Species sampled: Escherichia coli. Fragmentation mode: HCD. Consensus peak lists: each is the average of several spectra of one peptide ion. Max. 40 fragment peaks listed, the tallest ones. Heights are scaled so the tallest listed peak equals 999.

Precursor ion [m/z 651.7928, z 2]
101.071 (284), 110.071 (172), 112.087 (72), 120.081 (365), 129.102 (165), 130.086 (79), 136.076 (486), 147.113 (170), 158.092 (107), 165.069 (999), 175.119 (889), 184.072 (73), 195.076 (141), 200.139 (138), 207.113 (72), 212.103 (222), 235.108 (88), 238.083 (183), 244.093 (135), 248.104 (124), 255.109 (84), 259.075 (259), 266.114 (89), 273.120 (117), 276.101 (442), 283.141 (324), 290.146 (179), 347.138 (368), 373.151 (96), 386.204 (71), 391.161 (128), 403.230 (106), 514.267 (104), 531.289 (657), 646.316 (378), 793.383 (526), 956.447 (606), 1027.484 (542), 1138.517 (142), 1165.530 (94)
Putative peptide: M[+15.9949]QAYFDQLDR, 0.99
Formula: C56H83N15O19S | Theoretical neutral mass: 1301.5710 Da | Matched intensity: 76% | Bond coverage: 8 of 9 | Taxon: Escherichia coli | Stretches of unproven order: M1-Q2
Interpreted peaks:
101.071 284 Imm-Q
110.071 172 n/a
112.087 72 Imm-R-NH3
120.081 365 Imm-F
129.102 165 n/a
130.086 79 n/a
136.076 486 Imm-Y
147.113 170 n/a
158.092 107 y1-NH3+
165.069 999 n/a
175.119 889 y1+
184.072 73 n/a
195.076 141 n/a
200.139 138 n/a
207.113 72 AY-CO internal
212.103 222 b2-CH4SO+
235.108 88 AY internal
238.083 183 n/a
244.093 135 DQ internal
248.104 124 a2+
255.109 84 n/a
259.075 259 b2-NH3+
266.114 89 n/a
273.120 117 y2-NH3+
276.101 442 b2+
283.141 324 b3-CH4SO+
290.146 179 y2+
347.138 368 b3+
373.151 96 n/a
386.204 71 y3-NH3+
391.161 128 FDQ internal
403.230 106 y3+
514.267 104 y4-NH3+
531.289 657 y4+
646.316 378 y5+
793.383 526 y6+
956.447 606 y7+
1027.484 542 y8+
1138.517 142 y9-NH3+
1165.530 94 n/a